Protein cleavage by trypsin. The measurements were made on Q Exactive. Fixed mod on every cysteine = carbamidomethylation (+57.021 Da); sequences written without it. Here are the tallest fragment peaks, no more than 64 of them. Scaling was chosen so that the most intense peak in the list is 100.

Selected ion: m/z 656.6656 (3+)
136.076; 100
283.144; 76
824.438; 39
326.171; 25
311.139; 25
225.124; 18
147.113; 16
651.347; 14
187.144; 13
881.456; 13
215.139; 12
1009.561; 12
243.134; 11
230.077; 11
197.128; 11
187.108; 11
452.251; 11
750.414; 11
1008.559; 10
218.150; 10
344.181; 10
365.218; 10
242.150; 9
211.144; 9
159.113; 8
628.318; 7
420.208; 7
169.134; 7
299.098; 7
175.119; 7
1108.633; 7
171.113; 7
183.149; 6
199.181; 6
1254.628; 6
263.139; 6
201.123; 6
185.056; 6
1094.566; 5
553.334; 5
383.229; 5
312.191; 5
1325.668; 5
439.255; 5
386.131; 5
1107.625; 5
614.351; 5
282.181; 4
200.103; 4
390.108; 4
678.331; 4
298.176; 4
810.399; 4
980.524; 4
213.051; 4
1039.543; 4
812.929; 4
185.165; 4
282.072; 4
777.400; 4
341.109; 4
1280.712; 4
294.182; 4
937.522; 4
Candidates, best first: {"YFLQQGHNVMVAQSFAK": "99%"}
PTMs: none | Error: +1.3 ppm | Bond coverage: 10 of 16 | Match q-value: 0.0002 | Order not shown by the fragments: Y1-F2, L3-H7, A12-Q13
Peak annotations: 147.113 (y1); 218.150 (y2); 365.218 (y3); 452.251 (y4); 651.347 (y6); 750.414 (y7); 881.456 (y8); 980.524 (y9); 1094.566 (y10); 311.139 (b2); 201.123 (y2-NH3); 283.144 (a2); 171.113 (internal-VA); 200.103 (internal-AQ); 242.150 (internal-LQ); 136.076 (immonium Y)